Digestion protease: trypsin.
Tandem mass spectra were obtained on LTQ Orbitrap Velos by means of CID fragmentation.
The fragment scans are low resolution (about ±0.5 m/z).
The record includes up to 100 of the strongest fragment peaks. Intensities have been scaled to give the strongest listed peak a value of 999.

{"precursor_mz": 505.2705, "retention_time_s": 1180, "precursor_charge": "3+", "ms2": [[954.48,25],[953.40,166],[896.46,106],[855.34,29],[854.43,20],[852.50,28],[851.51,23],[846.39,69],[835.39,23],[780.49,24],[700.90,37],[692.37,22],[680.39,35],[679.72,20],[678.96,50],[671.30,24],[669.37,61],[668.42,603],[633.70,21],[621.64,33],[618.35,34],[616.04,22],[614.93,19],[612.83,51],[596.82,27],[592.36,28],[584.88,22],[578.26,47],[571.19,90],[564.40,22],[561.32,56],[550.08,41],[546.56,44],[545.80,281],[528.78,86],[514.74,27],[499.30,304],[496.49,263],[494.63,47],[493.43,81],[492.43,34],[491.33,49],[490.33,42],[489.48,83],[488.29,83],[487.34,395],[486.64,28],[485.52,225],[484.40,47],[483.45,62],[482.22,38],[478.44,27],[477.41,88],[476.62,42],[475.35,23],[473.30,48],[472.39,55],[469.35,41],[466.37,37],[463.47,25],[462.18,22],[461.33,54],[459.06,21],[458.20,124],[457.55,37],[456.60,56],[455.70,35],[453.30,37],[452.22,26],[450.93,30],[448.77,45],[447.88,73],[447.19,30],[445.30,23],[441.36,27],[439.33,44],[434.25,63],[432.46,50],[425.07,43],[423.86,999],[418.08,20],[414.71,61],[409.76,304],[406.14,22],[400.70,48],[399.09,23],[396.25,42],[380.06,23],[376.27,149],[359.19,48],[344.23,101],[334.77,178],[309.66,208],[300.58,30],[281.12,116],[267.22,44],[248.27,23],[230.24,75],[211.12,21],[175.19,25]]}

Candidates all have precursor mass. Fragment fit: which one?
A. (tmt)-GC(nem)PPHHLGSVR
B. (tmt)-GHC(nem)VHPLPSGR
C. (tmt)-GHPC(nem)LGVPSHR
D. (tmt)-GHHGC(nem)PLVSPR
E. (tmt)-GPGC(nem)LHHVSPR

Answer: D, (tmt)-GHHGC(nem)PLVSPR.

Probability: 0.99
Annotation:
ion	m/z
b5^2	423.86
y6	668.42
y10^3	409.76
parent-18^3	499.30
y9^2	545.80
b4^2	309.66
y6^2	334.77
y8	953.40
y4	458.20
b3^2	281.12
y7	896.46
y5	571.19
y8^2	477.41
b7^2	528.78
b5	846.39
y6 iso1	669.37
b3	561.32
y3	359.19
b4	618.35
y1	175.19
y8 iso1	954.48
y4 iso1	459.06